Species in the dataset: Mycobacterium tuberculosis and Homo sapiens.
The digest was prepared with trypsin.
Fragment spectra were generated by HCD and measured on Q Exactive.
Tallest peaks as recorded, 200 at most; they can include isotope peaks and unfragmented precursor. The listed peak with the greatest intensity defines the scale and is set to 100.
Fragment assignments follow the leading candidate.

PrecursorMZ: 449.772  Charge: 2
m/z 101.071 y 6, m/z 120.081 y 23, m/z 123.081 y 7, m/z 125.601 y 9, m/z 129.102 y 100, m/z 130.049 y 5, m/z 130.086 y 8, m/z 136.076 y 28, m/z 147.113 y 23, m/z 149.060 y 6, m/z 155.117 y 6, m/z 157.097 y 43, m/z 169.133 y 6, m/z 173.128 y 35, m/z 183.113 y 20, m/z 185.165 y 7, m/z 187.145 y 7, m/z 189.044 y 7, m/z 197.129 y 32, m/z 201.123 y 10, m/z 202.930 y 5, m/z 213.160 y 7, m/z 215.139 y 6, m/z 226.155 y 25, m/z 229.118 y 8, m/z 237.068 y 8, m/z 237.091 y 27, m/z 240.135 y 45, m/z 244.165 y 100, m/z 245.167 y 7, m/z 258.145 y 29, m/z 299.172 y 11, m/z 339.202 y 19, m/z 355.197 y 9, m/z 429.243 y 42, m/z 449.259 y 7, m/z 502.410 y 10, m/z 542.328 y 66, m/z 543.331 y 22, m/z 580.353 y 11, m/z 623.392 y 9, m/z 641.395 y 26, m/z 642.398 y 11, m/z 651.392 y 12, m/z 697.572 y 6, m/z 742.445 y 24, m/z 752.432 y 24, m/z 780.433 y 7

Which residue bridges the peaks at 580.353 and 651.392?
Peak-to-peak difference 71.039; matches alanine (A), residue mass 71.037.

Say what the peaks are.
  129.102 y1-H2O
  130.086 y1-NH3
  147.113 y1
  240.135 b2-H2O
  258.145 b2
  355.197 b3
  580.353 b5
  623.392 y6-H2O
  641.395 y6
  642.398 y6 isotope
  651.392 b6
  752.432 b7

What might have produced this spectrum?
  EKPPKATK, probability 99%

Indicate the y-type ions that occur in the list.
y1 and y6.